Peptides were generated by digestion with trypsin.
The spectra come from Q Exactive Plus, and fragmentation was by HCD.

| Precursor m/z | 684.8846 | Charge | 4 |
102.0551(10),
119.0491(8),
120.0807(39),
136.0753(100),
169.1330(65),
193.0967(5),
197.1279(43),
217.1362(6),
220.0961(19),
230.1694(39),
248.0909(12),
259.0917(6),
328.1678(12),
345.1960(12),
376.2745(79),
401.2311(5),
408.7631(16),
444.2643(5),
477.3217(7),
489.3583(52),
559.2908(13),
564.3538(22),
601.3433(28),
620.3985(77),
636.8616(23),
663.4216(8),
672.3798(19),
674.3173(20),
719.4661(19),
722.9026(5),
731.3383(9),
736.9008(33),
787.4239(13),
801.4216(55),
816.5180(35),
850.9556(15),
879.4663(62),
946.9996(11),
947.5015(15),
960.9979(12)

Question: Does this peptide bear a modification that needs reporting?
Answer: Yes, list a TMT 6/10/11-plex tag on the N-terminus, a TMT 6/10/11-plex tag on K7 and a TMT 6/10/11-plex tag on K19.

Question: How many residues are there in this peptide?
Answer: It contains 19 residues.

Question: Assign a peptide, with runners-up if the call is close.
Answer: {"(tmt)-DVDDGLK(tmt)AAEEVGYPVMIK(tmt)": "fairly confident"}

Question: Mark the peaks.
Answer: 136.0753 [immonium Y], 376.2745 [y1], 620.3985 [y3], 169.1330 [int(PV-CO)], 879.4663 [b13²⁺], 801.4216 [b11²⁺], 489.3583 [y2], 197.1279 [int(PV)], 230.1694 [tag ion], 816.5180 [y5], 736.9008 [b10²⁺], 601.3433 [b7²⁺], 636.8616 [b8²⁺], 674.3173 [b4], 672.3798 [b9²⁺], 719.4661 [y4], 408.7631 [y5²⁺], 850.9556 [b12²⁺], 559.2908 [b3], 960.9979 [b14²⁺], 328.1678 [int(PVM)], 345.1960 [b1], 102.0551 [immonium E], 731.3383 [b5], 259.0917 [int(EE)], 444.2643 [b2]

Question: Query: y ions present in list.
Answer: y1, y2, y3, y4 and y5.